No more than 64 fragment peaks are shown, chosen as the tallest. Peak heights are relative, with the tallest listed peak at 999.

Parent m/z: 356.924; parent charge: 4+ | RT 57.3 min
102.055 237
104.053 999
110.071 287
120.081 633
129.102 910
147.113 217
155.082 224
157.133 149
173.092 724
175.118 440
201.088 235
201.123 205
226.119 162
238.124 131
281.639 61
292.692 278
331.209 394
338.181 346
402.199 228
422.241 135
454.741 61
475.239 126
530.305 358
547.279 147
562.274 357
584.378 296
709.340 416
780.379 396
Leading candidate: MAEANKAFSHYR (prob. 99%)
Calculated mass: 1423.6667 Da | Matched intensity: 61% | Precursor neutral mass: 1423.667 Da | Order taken from the database: M1-E3, A4-N5
Peak assignments:
ion	m/z
immonium E	102.055
immonium M	104.053
immonium H	110.071
immonium F	120.081
internal AE-CO	173.092
y1	175.118
internal AE	201.088
y3(2+)	238.124
y4(2+)	281.639
y2	338.181
y7(2+)	454.741
y3	475.239
y9(2+)	547.279
y4	562.274
y5	709.340
y6	780.379

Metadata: Sample organism: Pseudomonas putida KT2440. Cells grown in M9 glucose + casamino acids to mid-log (OD580 ~1.0); whole-cell proteome trypsin digested; label-free LC-MS/MS on Agilent 1200 nanoLC with LTQ Orbitrap XL; MaxQuant/Perseus quantification. The sample: strain: PaW85 (KT2440 isogenic); material: whole cells; genotype: truA deletion; medium: M9 glucose + casamino acids; time: mid-log phase. The digestion used trypsin. Acquired on LTQ Orbitrap XL.